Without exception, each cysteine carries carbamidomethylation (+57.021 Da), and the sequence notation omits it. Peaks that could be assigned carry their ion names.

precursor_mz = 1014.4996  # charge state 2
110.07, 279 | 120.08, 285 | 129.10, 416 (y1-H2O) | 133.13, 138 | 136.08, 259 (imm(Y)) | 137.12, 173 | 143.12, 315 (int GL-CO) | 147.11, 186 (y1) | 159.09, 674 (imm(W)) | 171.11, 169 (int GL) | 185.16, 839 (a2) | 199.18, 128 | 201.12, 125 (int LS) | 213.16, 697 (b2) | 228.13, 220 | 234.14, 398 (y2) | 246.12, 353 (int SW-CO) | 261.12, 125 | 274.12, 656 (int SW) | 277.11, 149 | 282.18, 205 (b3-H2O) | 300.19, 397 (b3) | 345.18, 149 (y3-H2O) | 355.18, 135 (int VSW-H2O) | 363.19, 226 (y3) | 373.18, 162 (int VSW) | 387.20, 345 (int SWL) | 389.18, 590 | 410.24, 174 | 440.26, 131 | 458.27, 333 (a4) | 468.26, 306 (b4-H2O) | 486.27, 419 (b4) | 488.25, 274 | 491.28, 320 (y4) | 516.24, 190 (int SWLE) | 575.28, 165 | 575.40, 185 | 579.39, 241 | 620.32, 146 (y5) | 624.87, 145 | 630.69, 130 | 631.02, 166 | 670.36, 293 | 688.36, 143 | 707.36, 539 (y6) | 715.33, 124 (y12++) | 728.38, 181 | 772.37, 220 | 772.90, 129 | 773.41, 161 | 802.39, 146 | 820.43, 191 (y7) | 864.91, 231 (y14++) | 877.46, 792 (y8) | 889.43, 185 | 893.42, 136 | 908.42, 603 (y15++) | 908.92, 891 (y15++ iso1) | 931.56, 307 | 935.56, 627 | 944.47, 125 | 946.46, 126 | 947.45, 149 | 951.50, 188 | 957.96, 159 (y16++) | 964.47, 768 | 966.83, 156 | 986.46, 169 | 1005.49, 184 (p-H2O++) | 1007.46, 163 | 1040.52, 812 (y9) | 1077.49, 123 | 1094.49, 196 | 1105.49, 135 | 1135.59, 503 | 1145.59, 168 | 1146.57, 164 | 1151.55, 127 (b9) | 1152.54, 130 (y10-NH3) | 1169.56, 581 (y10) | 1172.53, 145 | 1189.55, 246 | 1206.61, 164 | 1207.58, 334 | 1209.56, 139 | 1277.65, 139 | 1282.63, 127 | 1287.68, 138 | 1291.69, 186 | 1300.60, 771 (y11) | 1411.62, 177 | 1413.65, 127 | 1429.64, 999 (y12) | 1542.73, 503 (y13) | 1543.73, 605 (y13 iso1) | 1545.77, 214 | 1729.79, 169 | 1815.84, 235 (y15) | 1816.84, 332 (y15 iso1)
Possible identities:
1. IVSWLEMEYGLSEKESK [firm, 99%]
Calculated monoisotopic mass: 2026.9921 Da
Intensity explained: 60%
Backbone bonds with an ion: 16 of 16
From protein: Peptidyl-prolyl cis-trans isomerase FKBP5 (FKBP5, Q13451)
Protein's organism: Homo sapiens
Residues the ladder does not order: none

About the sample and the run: Origin (species): Homo sapiens. Recorded for this sample: extract: whole proteome; method: triplex SILAC (light/medium/heavy), basic reversed-phase fractionation, Q Exactive; silac mix: light lenalidomide 1 uM, medium lenalidomide 10 uM, heavy DMSO; fraction: 18. Proteolysis: trypsin. Fragmentation was carried out by HCD.